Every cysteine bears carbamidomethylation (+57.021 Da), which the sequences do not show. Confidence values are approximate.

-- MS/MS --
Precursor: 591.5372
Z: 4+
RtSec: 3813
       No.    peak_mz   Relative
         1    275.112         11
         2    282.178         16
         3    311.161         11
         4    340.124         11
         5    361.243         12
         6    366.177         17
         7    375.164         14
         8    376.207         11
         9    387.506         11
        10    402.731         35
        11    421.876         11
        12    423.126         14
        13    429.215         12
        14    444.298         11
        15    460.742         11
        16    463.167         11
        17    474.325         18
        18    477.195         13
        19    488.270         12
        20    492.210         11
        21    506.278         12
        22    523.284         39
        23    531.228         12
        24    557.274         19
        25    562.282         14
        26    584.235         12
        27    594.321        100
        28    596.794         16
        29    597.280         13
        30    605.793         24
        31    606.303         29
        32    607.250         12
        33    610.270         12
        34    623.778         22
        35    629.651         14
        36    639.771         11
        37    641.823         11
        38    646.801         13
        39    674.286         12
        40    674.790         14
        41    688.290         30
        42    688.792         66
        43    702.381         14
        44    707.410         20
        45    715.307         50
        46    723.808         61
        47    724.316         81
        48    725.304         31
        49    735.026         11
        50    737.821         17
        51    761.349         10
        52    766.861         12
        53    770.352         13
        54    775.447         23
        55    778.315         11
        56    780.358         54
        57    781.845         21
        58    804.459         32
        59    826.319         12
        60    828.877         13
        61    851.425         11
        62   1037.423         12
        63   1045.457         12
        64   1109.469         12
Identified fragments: y4 (523.284), y5 (594.321), y6 (707.410), y7 (804.459), y7++ (402.731), y15++ (851.425), b8++ (477.195), b10 (1109.469), b11++ (623.778), b12++ (688.290), b13++ (723.808), b14++ (780.358), b15++ (828.877), b5-H2O (557.274), b13-NH3++ (715.307), ALP internal (282.178), b13++ isotope (724.316)
Possible sequences:
1. [+26.0157]-KGDTFSCMVGHEALPLAFTQK (0.35)
2. other (0.65)
Observed mass: 2362.120 Da

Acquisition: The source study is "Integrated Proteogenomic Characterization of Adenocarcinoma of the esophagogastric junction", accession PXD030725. Organism of origin: Homo sapiens. The proteins underwent trypsin digestion. The instrument was autoflex.